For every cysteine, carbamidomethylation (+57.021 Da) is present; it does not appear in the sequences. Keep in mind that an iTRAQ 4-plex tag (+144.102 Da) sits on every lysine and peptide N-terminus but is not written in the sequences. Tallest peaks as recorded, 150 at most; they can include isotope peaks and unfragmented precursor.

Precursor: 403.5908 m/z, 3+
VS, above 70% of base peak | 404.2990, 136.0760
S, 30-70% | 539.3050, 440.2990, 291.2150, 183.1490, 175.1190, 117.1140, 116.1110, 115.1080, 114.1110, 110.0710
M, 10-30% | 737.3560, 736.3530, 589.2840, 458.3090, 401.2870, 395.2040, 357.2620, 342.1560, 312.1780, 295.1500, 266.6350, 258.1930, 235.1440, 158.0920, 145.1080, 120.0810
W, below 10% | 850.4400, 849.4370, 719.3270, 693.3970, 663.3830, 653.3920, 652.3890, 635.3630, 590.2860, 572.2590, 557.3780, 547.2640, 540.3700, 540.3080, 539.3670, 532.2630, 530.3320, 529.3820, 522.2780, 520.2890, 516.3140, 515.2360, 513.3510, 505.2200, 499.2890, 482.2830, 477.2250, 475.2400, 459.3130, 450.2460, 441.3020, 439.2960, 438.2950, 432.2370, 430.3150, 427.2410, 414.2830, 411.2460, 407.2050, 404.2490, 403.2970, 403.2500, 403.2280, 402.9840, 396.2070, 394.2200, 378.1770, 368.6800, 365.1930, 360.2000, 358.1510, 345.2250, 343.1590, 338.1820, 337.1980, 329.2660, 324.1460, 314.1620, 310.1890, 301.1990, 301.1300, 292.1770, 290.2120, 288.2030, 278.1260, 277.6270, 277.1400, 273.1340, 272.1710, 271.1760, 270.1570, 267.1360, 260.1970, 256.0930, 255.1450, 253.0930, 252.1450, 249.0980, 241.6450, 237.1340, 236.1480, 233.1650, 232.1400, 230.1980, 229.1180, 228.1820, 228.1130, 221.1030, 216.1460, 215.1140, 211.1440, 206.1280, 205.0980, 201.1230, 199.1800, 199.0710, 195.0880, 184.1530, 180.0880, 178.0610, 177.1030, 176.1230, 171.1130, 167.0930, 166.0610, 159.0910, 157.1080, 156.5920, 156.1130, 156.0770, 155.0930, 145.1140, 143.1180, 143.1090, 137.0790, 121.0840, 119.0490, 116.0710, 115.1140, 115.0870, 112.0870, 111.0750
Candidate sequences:
  IVTVLGAVHR (0.99)
Modified residues: only the fixed ones
Chemical formula: C52[13C]3H97N16[15N]O13
Intensity explained: 41%
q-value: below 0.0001
Protein: Platelet-activating factor acetylhydrolase 2, cytoplasmic (Pafah2, Q8VDG7)
Position in protein: 304-313
Organism: Mus musculus
Observed mass: 1207.751 Da
Residues the ladder does not order: none
Peak identities: y1 = 175.1190, y2 = 312.1780, y2^2 = 156.5920, y3 = 411.2460, y3^2 = 206.1280, y4 = 482.2830, y4^2 = 241.6450, y5 = 539.3050, y5^2 = 270.1570, y6 = 652.3890, b1 = 258.1930, b2 = 357.2620, b3 = 458.3090, b4 = 557.3780, y1-18 = 157.1080, y1-17 = 158.0920, y2-17 = 295.1500, y3-17 = 394.2200, y5-17 = 522.2780, y6-17 = 635.3630, b3-18 = 440.2990, b4-18 = 539.3670, a1 = 230.1980, a2 = 329.2660, a3 = 430.3150, a4 = 529.3820, internal GAVH = 365.1930, immonium H = 110.0710, immonium R-17 = 112.0870, cleaved tag = 145.1080, reporter = 114.1110, reporter = 115.1080, reporter = 115.1140, reporter = 116.1110, reporter = 117.1140, immonium H isotope = 111.0750, y1 isotope = 176.1230, b3-18 isotope = 441.3020, b3 isotope = 459.3130, y5 isotope = 540.3080, b4-18 isotope = 540.3700, y6 isotope = 653.3920

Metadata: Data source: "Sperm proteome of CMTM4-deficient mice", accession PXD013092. The sample originates from Mus musculus. Enzyme: trypsin. Tandem mass spectra were obtained on Q Exactive.